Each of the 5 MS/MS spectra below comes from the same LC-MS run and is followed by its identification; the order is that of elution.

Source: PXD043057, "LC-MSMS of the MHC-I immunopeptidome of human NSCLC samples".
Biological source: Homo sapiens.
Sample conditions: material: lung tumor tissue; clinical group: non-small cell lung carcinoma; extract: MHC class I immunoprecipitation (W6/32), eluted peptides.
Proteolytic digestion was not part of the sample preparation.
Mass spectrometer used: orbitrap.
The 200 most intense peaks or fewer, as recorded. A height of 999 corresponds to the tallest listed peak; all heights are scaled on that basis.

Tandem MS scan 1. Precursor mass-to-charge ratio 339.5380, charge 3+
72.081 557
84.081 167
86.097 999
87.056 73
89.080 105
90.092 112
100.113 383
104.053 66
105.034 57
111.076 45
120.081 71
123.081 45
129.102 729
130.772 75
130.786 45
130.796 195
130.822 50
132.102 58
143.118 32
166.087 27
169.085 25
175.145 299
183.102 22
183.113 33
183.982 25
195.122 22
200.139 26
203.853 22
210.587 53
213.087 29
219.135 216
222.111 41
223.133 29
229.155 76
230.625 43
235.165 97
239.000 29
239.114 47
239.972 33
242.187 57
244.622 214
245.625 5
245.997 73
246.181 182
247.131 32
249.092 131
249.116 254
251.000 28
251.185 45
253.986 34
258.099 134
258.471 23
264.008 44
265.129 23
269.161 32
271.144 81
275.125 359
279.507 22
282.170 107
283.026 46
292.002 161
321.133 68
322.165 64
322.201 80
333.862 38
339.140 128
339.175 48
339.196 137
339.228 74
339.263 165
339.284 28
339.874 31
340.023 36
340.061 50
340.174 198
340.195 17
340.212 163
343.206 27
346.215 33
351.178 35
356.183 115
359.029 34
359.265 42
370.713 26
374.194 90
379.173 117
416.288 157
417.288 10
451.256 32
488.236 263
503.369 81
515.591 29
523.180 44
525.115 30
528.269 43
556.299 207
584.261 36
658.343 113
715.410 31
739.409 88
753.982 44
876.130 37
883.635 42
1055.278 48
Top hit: HHVNIGLKV
Posterior probability: 0.99
Alternatives: none
Precursor mass error: -0.5 ppm
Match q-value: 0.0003
Order not fixed by the main ion series: K8-V9
Fragment assignments: 246.181 is y2, 359.265 is y3, 416.288 is y4, 275.125 is b2, 374.194 is b3, 488.236 is b4, 244.622 is b4(2+), 658.343 is b6, 229.155 is y2-NH3, 356.183 is b3-H2O, 247.131 is a2, 333.862 is precursor-NH3(3+), 351.178 is HVN internal, 72.081 is V immonium, 84.081 is K-NH3 immonium, 86.097 is L/I immonium, 87.056 is N immonium, 417.288 is y4 isotope

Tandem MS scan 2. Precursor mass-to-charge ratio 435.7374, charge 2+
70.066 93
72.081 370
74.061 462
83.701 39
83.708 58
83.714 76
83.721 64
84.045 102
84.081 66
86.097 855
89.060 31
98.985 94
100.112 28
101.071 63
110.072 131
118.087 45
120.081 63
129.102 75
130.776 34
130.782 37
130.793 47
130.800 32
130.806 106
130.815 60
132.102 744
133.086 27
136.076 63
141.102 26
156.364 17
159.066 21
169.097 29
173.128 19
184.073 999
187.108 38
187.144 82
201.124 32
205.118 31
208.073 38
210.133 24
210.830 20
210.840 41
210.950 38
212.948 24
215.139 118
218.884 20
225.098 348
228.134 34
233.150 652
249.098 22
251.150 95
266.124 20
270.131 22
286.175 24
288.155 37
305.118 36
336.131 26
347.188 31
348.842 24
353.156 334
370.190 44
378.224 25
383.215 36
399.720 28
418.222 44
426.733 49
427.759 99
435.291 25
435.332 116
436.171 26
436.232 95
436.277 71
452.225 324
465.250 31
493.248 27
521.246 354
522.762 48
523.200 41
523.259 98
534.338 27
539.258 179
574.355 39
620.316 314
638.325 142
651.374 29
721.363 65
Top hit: SHQVSVTL
Posterior probability: 0.99
Alternatives: none
Precursor mass error: -0.5 ppm
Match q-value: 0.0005
Order not fixed by the main ion series: S1-H2
Fragment assignments: 132.102 is y1, 233.150 is y2, 225.098 is b2, 353.156 is b3, 452.225 is b4, 539.258 is b5, 270.131 is b5(2+), 638.325 is b6, 370.190 is b7(2+), 215.139 is y2-H2O, 383.215 is y7-H2O(2+), 336.131 is b3-NH3, 521.246 is b5-H2O, 620.316 is b6-H2O, 721.363 is b7-H2O, 426.733 is precursor-H2O(2+), 169.097 is VS-H2O internal, 173.128 is VT-CO internal, 187.108 is VS internal, 201.124 is VT internal, 228.134 is QV internal, 266.124 is HQ internal, 286.175 is VSV internal, 288.155 is SVT internal, 72.081 is V immonium, 74.061 is T immonium, 84.045 is Q-NH3 immonium, 86.097 is L/I immonium, 101.071 is Q immonium, 110.072 is H immonium

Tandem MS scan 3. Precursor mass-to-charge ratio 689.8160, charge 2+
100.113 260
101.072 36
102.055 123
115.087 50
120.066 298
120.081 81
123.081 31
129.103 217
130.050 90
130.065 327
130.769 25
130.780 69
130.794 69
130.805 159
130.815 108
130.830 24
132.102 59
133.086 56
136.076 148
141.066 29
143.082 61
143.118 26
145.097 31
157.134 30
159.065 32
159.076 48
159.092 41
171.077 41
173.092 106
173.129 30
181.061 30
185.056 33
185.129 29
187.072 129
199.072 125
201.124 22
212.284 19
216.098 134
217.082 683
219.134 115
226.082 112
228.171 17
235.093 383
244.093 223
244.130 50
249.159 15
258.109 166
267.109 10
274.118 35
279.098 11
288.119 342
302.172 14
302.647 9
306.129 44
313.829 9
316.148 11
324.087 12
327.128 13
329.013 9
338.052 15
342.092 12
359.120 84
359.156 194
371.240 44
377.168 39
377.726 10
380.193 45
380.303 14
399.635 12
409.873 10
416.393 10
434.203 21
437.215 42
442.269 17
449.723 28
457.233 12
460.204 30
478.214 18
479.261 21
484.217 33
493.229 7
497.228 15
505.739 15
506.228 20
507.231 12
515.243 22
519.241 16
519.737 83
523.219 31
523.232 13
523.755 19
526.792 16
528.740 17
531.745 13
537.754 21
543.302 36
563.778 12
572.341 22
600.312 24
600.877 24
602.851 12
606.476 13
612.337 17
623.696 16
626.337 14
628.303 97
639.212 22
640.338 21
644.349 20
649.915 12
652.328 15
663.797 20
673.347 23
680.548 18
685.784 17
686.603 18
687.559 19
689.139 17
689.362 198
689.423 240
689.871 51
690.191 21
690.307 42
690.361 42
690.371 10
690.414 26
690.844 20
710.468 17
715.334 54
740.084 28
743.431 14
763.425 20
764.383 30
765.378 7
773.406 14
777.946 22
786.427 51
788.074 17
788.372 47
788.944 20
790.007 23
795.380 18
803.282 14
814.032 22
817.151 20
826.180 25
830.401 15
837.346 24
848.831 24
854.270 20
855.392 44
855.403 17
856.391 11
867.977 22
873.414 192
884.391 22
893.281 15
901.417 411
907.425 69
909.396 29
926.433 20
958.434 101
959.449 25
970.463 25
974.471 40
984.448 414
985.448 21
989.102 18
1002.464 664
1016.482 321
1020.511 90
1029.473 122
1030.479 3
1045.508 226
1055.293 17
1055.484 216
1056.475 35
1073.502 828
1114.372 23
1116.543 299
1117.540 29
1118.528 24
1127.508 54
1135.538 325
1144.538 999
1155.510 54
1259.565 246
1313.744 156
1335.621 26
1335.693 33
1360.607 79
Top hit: NEDLRSWTAADT
Posterior probability: 0.99
Alternatives: none
Precursor mass error: +1.0 ppm
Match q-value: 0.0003
Order not fixed by the main ion series: N1-E2
Fragment assignments: 120.066 is y1, 235.093 is y2, 306.129 is y3, 377.168 is y4, 478.214 is y5, 907.425 is y8, 1020.511 is y9, 1135.538 is y10, 244.093 is b2, 359.120 is b3, 628.303 is b5, 715.334 is b6, 901.417 is b7, 1002.464 is b8, 1073.502 is b9, 1144.538 is b10, 1259.565 is b11, 102.055 is y1-H2O, 217.082 is y2-H2O, 288.119 is y3-H2O, 359.156 is y4-H2O, 460.204 is y5-H2O, 226.082 is b2-H2O, 342.092 is b3-NH3, 884.391 is b7-NH3, 984.448 is b8-H2O, 1055.484 is b9-H2O, 528.740 is b9-NH3(2+), 1127.508 is b10-NH3, 216.098 is a2, 600.312 is a5, 974.471 is a8, 1045.508 is a9, 1116.543 is a10, 115.087 is AA-CO internal, 143.082 is AA internal, 145.097 is TA-CO internal, 159.076 is AD-CO internal, 173.092 is TA internal, 187.072 is AD internal, 244.130 is TAA internal, 258.109 is AAD internal, 274.118 is SW internal, 543.302 is LRSW internal, 159.092 is W immonium, 985.448 is b8-H2O isotope, 1117.540 is a10 isotope

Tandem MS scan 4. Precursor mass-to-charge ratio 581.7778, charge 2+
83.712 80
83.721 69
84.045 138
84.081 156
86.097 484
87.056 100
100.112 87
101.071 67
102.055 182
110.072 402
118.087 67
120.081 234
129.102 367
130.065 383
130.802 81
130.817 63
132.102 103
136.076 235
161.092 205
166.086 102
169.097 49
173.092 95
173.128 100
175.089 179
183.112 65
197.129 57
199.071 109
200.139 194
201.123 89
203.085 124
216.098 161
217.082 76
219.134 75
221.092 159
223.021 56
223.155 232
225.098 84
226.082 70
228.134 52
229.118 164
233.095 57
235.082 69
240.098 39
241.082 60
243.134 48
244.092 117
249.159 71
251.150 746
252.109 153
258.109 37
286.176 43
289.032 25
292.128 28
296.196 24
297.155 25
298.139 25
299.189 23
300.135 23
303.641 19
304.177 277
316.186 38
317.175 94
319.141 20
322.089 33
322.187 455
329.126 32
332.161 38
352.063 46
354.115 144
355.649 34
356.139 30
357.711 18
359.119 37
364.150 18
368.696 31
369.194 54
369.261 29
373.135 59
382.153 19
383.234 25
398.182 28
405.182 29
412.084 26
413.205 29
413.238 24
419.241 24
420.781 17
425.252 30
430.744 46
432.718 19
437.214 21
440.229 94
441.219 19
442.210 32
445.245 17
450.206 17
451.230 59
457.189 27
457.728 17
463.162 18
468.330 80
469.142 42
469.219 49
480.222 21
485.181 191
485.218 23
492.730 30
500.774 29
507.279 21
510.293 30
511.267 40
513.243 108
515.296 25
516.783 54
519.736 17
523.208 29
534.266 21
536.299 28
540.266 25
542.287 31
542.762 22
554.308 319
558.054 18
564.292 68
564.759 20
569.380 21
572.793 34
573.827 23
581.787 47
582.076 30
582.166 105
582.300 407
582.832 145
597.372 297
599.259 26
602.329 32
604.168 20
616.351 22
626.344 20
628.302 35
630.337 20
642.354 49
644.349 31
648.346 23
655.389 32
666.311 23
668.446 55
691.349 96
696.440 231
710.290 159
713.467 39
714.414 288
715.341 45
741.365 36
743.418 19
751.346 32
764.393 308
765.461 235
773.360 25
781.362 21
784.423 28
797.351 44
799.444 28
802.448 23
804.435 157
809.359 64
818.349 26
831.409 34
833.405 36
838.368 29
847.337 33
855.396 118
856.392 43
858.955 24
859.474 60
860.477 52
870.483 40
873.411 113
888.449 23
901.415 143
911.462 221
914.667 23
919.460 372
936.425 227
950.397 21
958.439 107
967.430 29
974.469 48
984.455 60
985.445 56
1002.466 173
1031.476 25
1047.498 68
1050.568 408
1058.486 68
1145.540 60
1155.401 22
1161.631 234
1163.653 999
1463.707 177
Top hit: NEDLRSWTAA
Posterior probability: 0.99
Alternatives: none
Precursor mass error: -0.3 ppm
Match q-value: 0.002
Order not fixed by the main ion series: N1-E2
Fragment assignments: 161.092 is y2, 691.349 is y6, 804.435 is y7, 919.460 is y8, 244.092 is b2, 359.119 is b3, 628.302 is b5, 715.341 is b6, 901.415 is b7, 1002.466 is b8, 451.230 is y8-H2O(2+), 1031.476 is y9-NH3, 226.082 is b2-H2O, 442.210 is b7-H2O(2+), 984.455 is b8-H2O, 985.445 is b8-NH3, 492.730 is b8-H2O(2+), 87.056 is a1, 216.098 is a2, 974.469 is a8, 84.045 is E-H2O immonium, 86.097 is L/I immonium, 102.055 is E immonium

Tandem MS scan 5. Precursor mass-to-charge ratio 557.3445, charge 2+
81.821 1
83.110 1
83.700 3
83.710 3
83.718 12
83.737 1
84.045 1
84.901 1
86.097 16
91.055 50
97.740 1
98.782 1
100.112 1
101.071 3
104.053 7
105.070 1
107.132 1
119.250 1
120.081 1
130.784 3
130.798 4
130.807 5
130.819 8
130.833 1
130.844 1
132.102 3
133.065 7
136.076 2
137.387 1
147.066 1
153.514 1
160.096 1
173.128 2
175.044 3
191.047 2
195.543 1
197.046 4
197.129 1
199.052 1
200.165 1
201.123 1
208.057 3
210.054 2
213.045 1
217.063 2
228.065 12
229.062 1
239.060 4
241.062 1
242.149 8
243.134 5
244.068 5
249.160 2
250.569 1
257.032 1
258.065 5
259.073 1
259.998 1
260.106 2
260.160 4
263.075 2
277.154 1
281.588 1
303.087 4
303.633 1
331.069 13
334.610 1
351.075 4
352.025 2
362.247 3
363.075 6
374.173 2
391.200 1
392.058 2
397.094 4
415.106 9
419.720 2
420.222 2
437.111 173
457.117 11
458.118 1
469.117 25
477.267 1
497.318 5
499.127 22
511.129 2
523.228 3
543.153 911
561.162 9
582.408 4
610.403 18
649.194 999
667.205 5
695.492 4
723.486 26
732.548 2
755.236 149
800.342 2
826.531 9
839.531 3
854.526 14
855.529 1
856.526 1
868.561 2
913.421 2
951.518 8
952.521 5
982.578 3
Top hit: RLLNILMQL
Posterior probability: 0.90
Alternatives: none
Precursor mass error: +0.4 ppm
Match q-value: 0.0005
Order not fixed by the main ion series: R1-N4
Fragment assignments: 132.102 is y1, 260.160 is y2, 391.200 is y3, 497.318 is b4, 249.160 is b4(2+), 610.403 is b5, 723.486 is b6, 362.247 is b6(2+), 854.526 is b7, 982.578 is b8, 242.149 is y2-H2O, 243.134 is y2-NH3, 374.173 is y3-NH3, 582.408 is a5, 695.492 is a6, 826.531 is a7, 84.045 is Q-NH3 immonium, 86.097 is L/I immonium, 101.071 is Q immonium, 104.053 is M immonium, 855.529 is b7 isotope